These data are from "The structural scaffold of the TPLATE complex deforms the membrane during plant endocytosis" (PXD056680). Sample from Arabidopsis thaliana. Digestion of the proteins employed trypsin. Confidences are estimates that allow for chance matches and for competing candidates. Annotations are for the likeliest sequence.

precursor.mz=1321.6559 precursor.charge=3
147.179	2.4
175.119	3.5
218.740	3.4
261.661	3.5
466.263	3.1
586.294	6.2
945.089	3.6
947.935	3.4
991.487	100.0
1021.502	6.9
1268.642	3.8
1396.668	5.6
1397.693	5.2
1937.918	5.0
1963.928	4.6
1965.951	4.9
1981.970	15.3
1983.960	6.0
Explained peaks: -
Best hit: no peptide assigned